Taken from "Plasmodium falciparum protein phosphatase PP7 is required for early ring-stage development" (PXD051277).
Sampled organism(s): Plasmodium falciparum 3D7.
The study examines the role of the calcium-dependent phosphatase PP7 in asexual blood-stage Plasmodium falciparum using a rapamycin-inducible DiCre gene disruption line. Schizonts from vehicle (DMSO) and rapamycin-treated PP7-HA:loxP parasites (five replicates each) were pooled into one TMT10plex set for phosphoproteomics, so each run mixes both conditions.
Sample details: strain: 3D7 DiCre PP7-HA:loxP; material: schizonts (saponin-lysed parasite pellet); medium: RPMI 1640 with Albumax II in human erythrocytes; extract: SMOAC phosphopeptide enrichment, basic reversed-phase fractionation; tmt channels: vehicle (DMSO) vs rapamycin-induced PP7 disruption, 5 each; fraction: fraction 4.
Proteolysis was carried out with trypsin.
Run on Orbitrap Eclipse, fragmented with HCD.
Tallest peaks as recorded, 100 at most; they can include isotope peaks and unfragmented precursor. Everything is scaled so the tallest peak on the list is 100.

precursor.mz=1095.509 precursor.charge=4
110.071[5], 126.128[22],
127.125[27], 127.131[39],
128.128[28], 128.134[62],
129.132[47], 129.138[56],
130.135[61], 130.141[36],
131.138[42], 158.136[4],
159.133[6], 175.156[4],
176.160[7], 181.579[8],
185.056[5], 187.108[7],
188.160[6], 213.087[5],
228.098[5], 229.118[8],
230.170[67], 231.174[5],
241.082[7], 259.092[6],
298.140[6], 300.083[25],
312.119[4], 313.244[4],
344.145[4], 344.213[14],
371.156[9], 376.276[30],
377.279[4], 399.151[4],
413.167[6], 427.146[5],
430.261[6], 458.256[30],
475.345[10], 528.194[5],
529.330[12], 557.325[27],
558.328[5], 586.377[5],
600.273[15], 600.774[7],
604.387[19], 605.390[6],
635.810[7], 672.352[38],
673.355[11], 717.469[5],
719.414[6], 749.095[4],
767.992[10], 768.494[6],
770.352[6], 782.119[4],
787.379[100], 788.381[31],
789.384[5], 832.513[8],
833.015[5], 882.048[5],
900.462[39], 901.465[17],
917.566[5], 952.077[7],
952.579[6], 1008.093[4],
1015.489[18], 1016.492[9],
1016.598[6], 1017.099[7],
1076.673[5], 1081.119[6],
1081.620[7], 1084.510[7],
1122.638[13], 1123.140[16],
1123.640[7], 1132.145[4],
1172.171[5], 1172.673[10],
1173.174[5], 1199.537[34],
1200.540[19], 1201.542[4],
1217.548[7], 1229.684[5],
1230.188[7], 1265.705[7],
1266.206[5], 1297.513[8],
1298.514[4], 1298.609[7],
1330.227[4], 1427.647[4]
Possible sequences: {"[+229.1629]-NNVDDLDS[+79.9663]DVEEADVT[+79.9663]EES[+79.9663]AVETK[+229.1629]K[+229.1629]DEVK[+229.1629]": 0.99}
Chemical formula: C163[13C]16H295N38[15N]4O77P3; Monoisotopic mass: 4378.0090 Da; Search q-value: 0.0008; Neutral mass: 4378.007 Da; Order not shown by the fragments: S8-D9, V10-S19
Interpreted peaks: {"126.128": "reporter", "127.125": "reporter", "127.131": "reporter", "128.128": "reporter", "128.134": "reporter", "129.132": "reporter", "129.138": "reporter", "130.135": "reporter", "130.141": "reporter", "131.138": "reporter", "229.118": "int DL", "230.170": "whole tag", "231.174": "whole tag iso1", "241.082": "int EE-H2O", "259.092": "int EE", "344.145": "int DDL", "344.213": "b1", "376.276": "y1", "377.279": "y1 iso1", "430.261": "a2", "458.256": "b2", "475.345": "y2", "529.330": "a3", "557.325": "b3", "558.328": "b3 iso1", "586.377": "y3-H2O", "604.387": "y3", "605.390": "y3 iso1", "672.352": "b4", "673.355": "b4 iso1", "717.469": "y6++", "719.414": "y4", "767.992": "y7++", "768.494": "y7++ iso1", "770.352": "b5-NH3", "787.379": "b5", "788.381": "b5 iso1", "789.384": "b5 iso2", "832.513": "y8++", "833.015": "y8++ iso1", "882.048": "y9++", "900.462": "b6", "901.465": "b6 iso1", "917.566": "y10++", "952.077": "y11-H3PO4++", "952.579": "y11-H3PO4++ iso1", "1015.489": "b7", "1016.492": "b7 iso1", "1016.598": "y12-H3PO4++", "1017.099": "y12-H3PO4++ iso1", "1076.673": "y5", "1081.119": "y13-H3PO4++", "1081.620": "y13-H3PO4++ iso1", "1084.510": "b8-H3PO4", "1199.537": "b9-H3PO4", "1200.540": "b9-H3PO4 iso1", "1201.542": "b9-H3PO4 iso2", "1297.513": "b9", "1298.514": "b9 iso1", "1298.609": "b10-H3PO4", "1427.647": "b11-H3PO4"}